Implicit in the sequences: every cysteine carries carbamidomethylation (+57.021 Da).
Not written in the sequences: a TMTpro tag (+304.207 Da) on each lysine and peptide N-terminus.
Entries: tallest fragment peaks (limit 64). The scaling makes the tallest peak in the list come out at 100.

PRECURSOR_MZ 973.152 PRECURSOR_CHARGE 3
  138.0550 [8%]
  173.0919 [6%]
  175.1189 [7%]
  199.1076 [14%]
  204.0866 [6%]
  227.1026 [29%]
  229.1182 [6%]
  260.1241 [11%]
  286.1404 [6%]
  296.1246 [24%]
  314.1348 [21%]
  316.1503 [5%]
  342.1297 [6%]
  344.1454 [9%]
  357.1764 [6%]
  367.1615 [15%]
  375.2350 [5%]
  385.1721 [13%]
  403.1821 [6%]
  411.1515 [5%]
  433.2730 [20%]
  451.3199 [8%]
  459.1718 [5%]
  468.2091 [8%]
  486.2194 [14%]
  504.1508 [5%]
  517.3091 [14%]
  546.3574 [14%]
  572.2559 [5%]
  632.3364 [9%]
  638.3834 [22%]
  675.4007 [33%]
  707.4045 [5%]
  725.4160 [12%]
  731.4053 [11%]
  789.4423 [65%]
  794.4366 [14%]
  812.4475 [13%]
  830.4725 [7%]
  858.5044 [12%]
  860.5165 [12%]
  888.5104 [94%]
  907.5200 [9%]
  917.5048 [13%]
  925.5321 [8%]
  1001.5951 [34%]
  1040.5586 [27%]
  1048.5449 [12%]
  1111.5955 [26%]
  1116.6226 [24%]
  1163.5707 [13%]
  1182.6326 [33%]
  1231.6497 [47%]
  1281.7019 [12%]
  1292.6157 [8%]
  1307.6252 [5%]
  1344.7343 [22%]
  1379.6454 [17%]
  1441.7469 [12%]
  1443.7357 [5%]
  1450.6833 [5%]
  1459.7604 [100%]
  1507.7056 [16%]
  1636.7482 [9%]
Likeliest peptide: YGISSLDAAVEGASEDMSVVDAASLR, 99%
Modifications: only the fixed ones
Formula: C117[13C]7H202N30[15N]2O46S
Monoisotopic mass: 2916.4347 Da
Observed mass: 2916.434 Da
Residues whose order the peaks leave open: Y1-I3, S24-L25
Identified fragments:
175.1189 → y1
286.1404 → internal VEG
316.1503 → internal SLD
357.1764 → internal DAAV
375.2350 → y3
403.1821 → internal SSLD
517.3091 → y5
632.3364 → y6
638.3834 → b3
707.4045 → b4-H2O
725.4160 → b4
731.4053 → y7
794.4366 → b5-H2O
812.4475 → b5
830.4725 → y8
907.5200 → b6-H2O
917.5048 → y9
925.5321 → b6
1040.5586 → b7
1048.5449 → y10
1111.5955 → b8
1163.5707 → y11
1182.6326 → b9
1281.7019 → b10
1292.6157 → y12
1379.6454 → y13
1450.6833 → y14
1507.7056 → y15
1636.7482 → y16

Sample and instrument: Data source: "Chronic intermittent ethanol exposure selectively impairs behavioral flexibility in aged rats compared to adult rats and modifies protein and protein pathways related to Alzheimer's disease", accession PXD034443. Derived from Rattus norvegicus. Cleavage enzyme: trypsin. Instrument | Q Exactive HF.